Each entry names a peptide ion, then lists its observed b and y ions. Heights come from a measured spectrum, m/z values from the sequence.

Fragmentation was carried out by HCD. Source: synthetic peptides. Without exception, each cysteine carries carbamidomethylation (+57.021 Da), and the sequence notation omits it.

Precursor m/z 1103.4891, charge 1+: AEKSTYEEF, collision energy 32
416.214 [100.0] b4
809.368 [92.0] b7
903.409 [86.0] y7
680.325 [85.0] b6
517.262 [79.0] b5
938.410 [52.0] b8
329.182 [40.0] b3
166.086 [25.0] y1
424.171 [22.0] y3
201.087 [21.0] b2

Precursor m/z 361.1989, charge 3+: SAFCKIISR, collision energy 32
488.319 [100.0] y4
616.414 [82.0] y5
375.235 [72.0] y3
175.119 [37.0] y1
262.151 [34.0] y2
776.445 [33.0] y6
388.726 [31.0] y6^2+
159.076 [23.0] b2
462.260 [12.0] y7^2+
308.711 [6.0] y5^2+
306.145 [3.0] b3
497.779 [2.0] y8^2+

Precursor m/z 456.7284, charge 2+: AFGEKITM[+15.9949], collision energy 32
694.344 [100.0] y6
267.101 [36.0] y2
166.053 [32.0] y1
219.113 [22.0] b2
508.280 [19.0] y4
380.185 [12.0] y3
637.323 [10.0] y5
421.210 [6.0] y7^2+
276.134 [5.0] b3
841.412 [5.0] y7
646.356 [3.0] b6
405.177 [2.0] b4
747.404 [2.0] b7

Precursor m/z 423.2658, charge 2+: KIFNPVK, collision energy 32
343.234 [100.0] y3
604.345 [81.8] y5
717.429 [64.9] y6
147.113 [58.4] y1
503.298 [50.6] b4
457.277 [24.7] y4
600.350 [11.7] b5
246.181 [7.8] y2
699.419 [7.8] b6
242.186 [6.5] b2
389.255 [5.2] b3

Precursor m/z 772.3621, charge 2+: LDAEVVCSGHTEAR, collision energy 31
1016.458 [100.0] y9
917.389 [84.0] y8
757.359 [36.0] y7
1115.526 [34.0] y10
300.155 [31.0] b3
429.198 [23.0] b4
670.327 [22.0] y6
229.118 [21.0] b2
175.119 [20.0] y1
528.266 [20.0] b5
658.307 [20.0] y12^2+
246.156 [9.0] y2
508.733 [9.0] y9^2+
558.267 [9.0] y10^2+
476.246 [8.0] y4
375.199 [6.0] y3

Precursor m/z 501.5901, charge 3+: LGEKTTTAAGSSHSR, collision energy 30
630.295 [100.0] y6
701.333 [54.0] y7
351.170 [46.0] y7^2+
315.651 [39.0] y6^2+
802.430 [37.0] b8
573.274 [30.0] y5
695.339 [30.0] y14^2+
486.242 [29.0] y4
399.210 [21.0] y3
731.393 [20.0] b7
772.370 [17.0] y8
287.141 [16.0] y5^2+
602.307 [13.0] y12^2+
386.688 [12.0] y8^2+
262.151 [10.0] y2
366.200 [10.0] b7^2+
171.113 [9.0] b2
538.260 [9.0] y11^2+
873.417 [9.0] y9
243.625 [7.0] y4^2+
401.719 [7.0] b8^2+
200.109 [6.0] y3^2+
300.155 [6.0] b3
465.748 [6.0] b10^2+
666.829 [6.0] y13^2+
487.736 [5.0] y10^2+
175.119 [4.0] y1
930.489 [4.0] b10
974.465 [3.0] y10

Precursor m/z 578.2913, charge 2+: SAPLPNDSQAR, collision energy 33
787.369 [100.0] y7
394.188 [49.0] y7^2+
256.129 [15.0] b3
499.257 [8.0] y9^2+
997.506 [8.0] y9
461.247 [7.0] y4
690.317 [6.0] y6
900.453 [5.0] y8
450.730 [4.0] y8^2+
159.076 [3.0] b2
576.274 [3.0] y5
369.213 [2.0] b4
175.119 [1.0] y1

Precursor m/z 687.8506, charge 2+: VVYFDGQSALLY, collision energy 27
182.081 [100.0] y1
295.165 [87.0] y2
967.452 [69.0] b9
1080.536 [61.0] b10
199.144 [34.0] b2
809.383 [18.0] b7
896.415 [16.0] b8
362.207 [10.0] b3
624.303 [9.0] b5
1013.494 [6.0] y9
1193.620 [6.0] b11
509.276 [4.0] b4

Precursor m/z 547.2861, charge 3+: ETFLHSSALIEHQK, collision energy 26
541.273 [100.0] y4
575.304 [11.0] y10^2+
654.357 [10.0] y5
705.380 [8.0] y12^2+
327.682 [6.0] y5^2+
384.224 [4.0] y6^2+
412.230 [4.0] y3
631.846 [4.0] y11^2+
275.171 [3.0] y2
506.775 [3.0] y9^2+
231.098 [2.0] b2
755.904 [2.0] y13^2+
767.441 [2.0] y6
873.410 [2.0] b8
747.373 [1.0] b13^2+
986.494 [1.0] b9